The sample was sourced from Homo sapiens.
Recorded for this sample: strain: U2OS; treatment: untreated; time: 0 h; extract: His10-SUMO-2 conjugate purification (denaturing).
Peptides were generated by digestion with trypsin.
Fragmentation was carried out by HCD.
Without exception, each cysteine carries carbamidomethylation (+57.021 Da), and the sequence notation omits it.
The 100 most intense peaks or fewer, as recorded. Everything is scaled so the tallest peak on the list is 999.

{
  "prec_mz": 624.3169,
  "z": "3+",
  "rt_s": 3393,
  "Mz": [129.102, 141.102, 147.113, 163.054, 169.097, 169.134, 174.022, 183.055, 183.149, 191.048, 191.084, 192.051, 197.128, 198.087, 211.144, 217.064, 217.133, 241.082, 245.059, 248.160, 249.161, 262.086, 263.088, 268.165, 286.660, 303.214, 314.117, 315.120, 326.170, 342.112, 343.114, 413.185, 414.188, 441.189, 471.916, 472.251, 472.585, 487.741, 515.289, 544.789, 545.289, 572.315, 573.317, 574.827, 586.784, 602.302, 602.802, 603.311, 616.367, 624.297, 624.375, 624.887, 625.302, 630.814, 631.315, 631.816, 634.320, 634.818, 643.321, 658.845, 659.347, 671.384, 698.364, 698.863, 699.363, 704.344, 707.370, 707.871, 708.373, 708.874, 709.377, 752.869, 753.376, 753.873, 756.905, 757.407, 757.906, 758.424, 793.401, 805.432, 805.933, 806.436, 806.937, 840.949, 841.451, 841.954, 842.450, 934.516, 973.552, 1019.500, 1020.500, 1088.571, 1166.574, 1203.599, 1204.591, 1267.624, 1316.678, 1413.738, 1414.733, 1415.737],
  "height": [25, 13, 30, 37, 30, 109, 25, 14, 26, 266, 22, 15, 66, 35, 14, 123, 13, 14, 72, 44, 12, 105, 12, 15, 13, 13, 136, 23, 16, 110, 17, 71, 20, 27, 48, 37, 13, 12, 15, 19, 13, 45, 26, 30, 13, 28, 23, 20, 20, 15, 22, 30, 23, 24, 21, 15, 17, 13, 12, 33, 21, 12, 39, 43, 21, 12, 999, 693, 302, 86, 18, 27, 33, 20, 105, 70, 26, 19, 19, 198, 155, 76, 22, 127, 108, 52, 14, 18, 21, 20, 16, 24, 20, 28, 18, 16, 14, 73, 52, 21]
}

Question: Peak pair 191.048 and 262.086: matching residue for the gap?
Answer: A gap of 71.038 fits alanine (A), residue mass 71.037.

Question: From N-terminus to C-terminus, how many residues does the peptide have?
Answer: 17 residues.

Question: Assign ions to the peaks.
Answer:
  129.102 y1-H2O
  141.102 internal AP-CO
  147.113 y1
  163.054 a1
  169.097 internal AP
  169.134 internal PV-CO
  183.149 internal PL-CO
  191.048 b1
  192.051 b1 M+1
  197.128 internal PV
  198.087 b2-CH4SO
  211.144 internal PL
  248.160 y2
  249.161 y2 M+1
  262.086 b2
  263.088 b2 M+1
  268.165 internal APV
  326.170 internal PLD
  544.789 y10^2
  545.289 y10^2 M+1
  602.302 y11^2
  602.802 y11^2 M+1
  616.367 y6
  658.845 y12^2
  659.347 y12^2 M+1
  698.364 y13-H2O^2
  698.863 y13-NH3^2
  699.363 y13-NH3^2 M+1
  707.370 y13^2
  707.871 y13^2 M+1
  708.373 y13^2 M+2
  708.874 y13^2 M+3
  756.905 y14^2
  757.407 y14^2 M+1
  757.906 y14^2 M+2
  805.432 y15^2
  805.933 y15^2 M+1
  806.436 y15^2 M+2
  806.937 y15^2 M+3
  840.949 y16^2
  841.451 y16^2 M+1
  841.954 y16^2 M+2
  842.450 y16^2 M+3
  973.552 y9
  1088.571 y10
  1203.599 y11
  1316.678 y12
  1413.738 y13
  1414.733 y13 M+1
  1415.737 y13 M+2

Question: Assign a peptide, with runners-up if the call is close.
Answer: (+43.01)-M(+15.99)APVPLDDSNRPASLTK [0.99]